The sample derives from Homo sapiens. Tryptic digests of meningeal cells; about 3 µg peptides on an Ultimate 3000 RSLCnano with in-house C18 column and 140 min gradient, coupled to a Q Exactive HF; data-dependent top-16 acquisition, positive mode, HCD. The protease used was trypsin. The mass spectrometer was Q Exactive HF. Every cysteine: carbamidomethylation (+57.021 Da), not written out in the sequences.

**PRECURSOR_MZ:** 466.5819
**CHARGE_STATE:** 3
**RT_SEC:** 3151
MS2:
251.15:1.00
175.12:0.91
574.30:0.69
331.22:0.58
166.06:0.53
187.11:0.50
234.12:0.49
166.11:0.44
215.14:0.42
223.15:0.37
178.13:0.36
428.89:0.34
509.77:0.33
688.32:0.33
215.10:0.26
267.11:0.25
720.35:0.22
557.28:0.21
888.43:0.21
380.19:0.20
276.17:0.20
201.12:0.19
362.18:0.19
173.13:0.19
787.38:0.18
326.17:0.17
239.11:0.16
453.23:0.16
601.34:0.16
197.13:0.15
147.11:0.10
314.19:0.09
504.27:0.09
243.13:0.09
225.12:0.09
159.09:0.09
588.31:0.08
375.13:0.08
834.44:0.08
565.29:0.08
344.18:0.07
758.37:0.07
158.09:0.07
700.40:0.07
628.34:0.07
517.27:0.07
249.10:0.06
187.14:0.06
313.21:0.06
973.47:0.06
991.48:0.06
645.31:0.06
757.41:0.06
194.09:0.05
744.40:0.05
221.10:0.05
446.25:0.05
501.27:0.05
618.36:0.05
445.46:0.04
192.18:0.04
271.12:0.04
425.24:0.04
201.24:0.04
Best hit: LHELTVMQDRR
Assignment confidence: confident
Close rivals: none
Mods: none; Theoretical neutral mass: 1396.7245 Da; Error: -0.5 ppm; Intensity explained: 67%; Bond coverage: 8 of 10; Protein match: Kinesin-1 heavy chain (KIF5B, P33176); Taxon: Homo sapiens; Order not shown by the fragments: T5-M7
Assignments: y(1)-NH3 at 158.09, y(2)++ at 166.11, int. TV-CO at 173.13, y(1) at 175.12, int. LT-CO at 187.14, int. LT-H2O at 197.13, int. TV at 201.12, int. LT at 215.14, a(2) at 223.15, int. EL-H2O at 225.12, int. HE-CO at 239.11, int. EL at 243.13, int. HE-H2O at 249.10, b(2) at 251.15, int. HE at 267.11, y(2)-H2O at 313.21, y(2)-NH3 at 314.19, int. ELT-H2O at 326.17, y(2) at 331.22, int. ELT at 344.18, b(3)-H2O at 362.18, int. MQD at 375.13, b(3) at 380.19, y(10)+++ at 428.89, y(3) at 446.25, y(7)++ at 453.23, y(8)++ at 509.77, y(4)-NH3 at 557.28, y(9)-H2O++ at 565.29, y(4) at 574.30, y(5)-NH3 at 688.32, y(6)-NH3 at 787.38, y(7)-NH3 at 888.43